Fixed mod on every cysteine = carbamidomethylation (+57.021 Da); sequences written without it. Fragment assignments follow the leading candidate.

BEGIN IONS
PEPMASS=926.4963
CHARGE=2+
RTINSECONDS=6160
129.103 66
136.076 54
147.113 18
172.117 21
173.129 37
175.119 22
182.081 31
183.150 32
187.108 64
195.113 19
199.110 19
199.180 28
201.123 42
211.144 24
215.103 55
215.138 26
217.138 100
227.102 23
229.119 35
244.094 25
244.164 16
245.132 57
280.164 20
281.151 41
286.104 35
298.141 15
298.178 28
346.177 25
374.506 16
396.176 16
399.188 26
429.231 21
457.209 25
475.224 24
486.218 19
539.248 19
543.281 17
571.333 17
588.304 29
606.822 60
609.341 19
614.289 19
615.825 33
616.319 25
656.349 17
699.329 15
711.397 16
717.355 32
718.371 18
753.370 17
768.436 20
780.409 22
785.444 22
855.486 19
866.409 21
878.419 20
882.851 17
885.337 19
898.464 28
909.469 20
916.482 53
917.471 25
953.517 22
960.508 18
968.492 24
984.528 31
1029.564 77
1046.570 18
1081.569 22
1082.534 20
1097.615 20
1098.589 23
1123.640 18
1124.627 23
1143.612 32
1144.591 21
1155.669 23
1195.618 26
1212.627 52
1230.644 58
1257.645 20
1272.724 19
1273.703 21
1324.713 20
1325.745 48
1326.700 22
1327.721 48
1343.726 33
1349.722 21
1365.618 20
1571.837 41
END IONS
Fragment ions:
imm. Y 136.08
y1 182.08
a2 217.14
b2 245.13
y2 281.15
b3 346.18
y3 396.18
b4-18 457.21
b4 475.22
b5 588.30
b11-18^2 606.82
b11^2 615.83
b6 717.36
b8-18 898.46
b8 916.48
b9 1029.56
b10 1143.61
b11-18 1212.63
b11 1230.64
b12-17 1326.70
b12 1343.73
b14 1571.84
Call: MLTELEKALNSIIDVY [confident]
PTMs: none
Elemental formula: C83H138N18O27S
Monoisotopic mass: 1850.9700 Da
Backbone bonds with an ion: 13 of 15
Source protein: Protein S100-A8 (S100A8, P05109)
Organism: Homo sapiens
Measured neutral mass: 1850.978 Da
Specificity: one end was not made by the enzyme

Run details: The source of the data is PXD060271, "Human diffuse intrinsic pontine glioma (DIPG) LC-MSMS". Sampled organism(s): Homo sapiens. Experimental condition: material: cells; extract: anti-Flag immunoprecipitation. Peptides were produced with trypsin as the protease. Spectra were acquired by HCD fragmentation; the instrument was Q Exactive HF.